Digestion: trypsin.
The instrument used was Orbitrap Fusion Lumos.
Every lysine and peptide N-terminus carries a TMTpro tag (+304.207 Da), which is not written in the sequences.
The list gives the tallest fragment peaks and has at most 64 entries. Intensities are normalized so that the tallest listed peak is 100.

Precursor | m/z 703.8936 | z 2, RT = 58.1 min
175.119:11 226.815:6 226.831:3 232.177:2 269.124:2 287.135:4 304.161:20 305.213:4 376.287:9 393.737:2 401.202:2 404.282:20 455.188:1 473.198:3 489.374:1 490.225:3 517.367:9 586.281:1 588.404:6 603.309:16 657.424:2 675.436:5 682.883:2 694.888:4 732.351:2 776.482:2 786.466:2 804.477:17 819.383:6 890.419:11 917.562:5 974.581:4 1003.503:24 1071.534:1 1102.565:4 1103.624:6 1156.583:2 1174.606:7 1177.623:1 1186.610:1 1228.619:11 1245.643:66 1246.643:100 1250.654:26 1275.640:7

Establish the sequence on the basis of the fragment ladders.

Since the precursor at m/z 703.8936 has charge 2+, its neutral mass is 1405.773 Da.

y ions: C-terminus first, starting mass water plus a proton (19.018):
y1 175.119: +156.101 = R
y2 304.161: +129.042 = E
y? 490.225: +186.064 = a gap consistent with W, or A + D, or E + G
y? 603.309: +113.084 = L/I
y? 732.351: +129.042 = E
y? 819.383: +87.032 = S
y? 890.419: +71.036 = A
y? 1003.503: +113.084 = L/I
Step from the last y ion to MH+: 403.28 = V with the terminal +304.21

b series, N-terminal residue first, counted from a proton (1.007):
b1 404.282: +403.275 = V with the terminal +304.21
b2 517.367: +113.085 = L/I
b3 588.404: +71.037 = A
b4 675.436: +87.032 = S
b5 804.477: +129.041 = E
b6 917.562: +113.085 = L/I
b7 974.581: +57.019 = G
b8 1103.624: +129.043 = E
From: last b ion; to: whole peptide (MH+ - H2O); difference: 285.15 = a gap consistent with E + R, or V + W

The peptide that matches is VIASELGEER, with a calculated mass of 1405.774 Da. Telling L from I takes more than these masses.

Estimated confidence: 99%
Peak annotations: 175.12: y1 +R; 304.16: y2 +E; 490.23: y4 +GE; 603.31: y5 +L; 732.35: y6 +E; 819.38: y7 +S; 890.42: y8 +A; 1003.50: y9 +I; 404.28: b1 +V; 517.37: b2 +I; 588.40: b3 +A; 675.44: b4 +S; 804.48: b5 +E; 917.56: b6 +L; 974.58: b7 +G; 1103.62: b8 +E; 287.14: y2-NH3; 473.20: y4-NH3; 586.28: y5-NH3; 657.42: b4-H2O; 786.47: b5-H2O; 376.29: a1; 489.37: a2; 776.48: a5; 694.89: p-H2O^2; 401.20: internal IASE; 305.21: cleaved tag